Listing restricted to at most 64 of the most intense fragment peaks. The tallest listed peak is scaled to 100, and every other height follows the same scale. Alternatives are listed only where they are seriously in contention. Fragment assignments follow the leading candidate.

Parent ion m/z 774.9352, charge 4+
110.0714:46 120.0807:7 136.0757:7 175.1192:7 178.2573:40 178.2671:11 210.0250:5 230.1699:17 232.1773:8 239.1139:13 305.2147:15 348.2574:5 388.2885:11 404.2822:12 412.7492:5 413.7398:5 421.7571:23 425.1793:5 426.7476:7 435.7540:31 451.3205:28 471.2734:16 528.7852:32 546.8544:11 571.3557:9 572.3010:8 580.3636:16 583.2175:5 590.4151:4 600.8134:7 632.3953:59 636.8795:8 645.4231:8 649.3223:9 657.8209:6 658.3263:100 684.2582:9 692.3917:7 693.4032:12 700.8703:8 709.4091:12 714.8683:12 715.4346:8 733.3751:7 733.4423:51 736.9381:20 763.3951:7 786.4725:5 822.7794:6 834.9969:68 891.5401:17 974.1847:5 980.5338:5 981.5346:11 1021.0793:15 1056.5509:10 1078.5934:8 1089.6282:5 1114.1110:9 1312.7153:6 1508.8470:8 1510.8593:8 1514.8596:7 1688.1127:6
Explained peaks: [(451.32, "y1"), (580.36, "y2"), (709.41, "y3"), (571.36, "y4^2"), (636.88, "y5^2"), (736.94, "y7^2"), (786.47, "y8^2"), (835.00, "y9^2"), (891.54, "y10^2"), (1021.08, "y13^2"), (1078.59, "y14^2"), (1114.11, "y15^2"), (404.28, "b1"), (632.40, "b3"), (733.44, "b4"), (435.75, "b5^2"), (471.27, "b6^2"), (528.79, "b7^2"), (572.30, "b8^2"), (600.81, "b9^2"), (658.33, "b10^2"), (714.87, "b11^2"), (763.40, "b12^2"), (715.43, "b4-H2O"), (426.75, "b5-H2O^2"), (649.32, "b10-H2O^2"), (239.11, "int TH"), (425.18, "int DTHA"), (110.07, "Imm-H"), (305.21, "tag ion")]
Peptide: (tmtpro)-VLDTHADSGDLPVSLMK(tmtpro)EEK(tmtpro) 0.99
PTMs: a TMTpro tag on the N-terminus, a TMTpro tag on K17 and a TMTpro tag on K20
Monoisotopic mass: 3095.6994 Da
Error: +4.0 ppm
Bond coverage: 17 of 19
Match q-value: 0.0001
From protein: Microtubule-associated protein (Map4, A0A0G2JFH2)
Neutral mass: 3095.712 Da
Order not shown by the fragments: L2-D3, S14-L15

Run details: The biological material was derived from Mus musculus. Sample details: material: heart. Cleavage enzyme: trypsin. Instrument and fragmentation method: Orbitrap Fusion Lumos, HCD.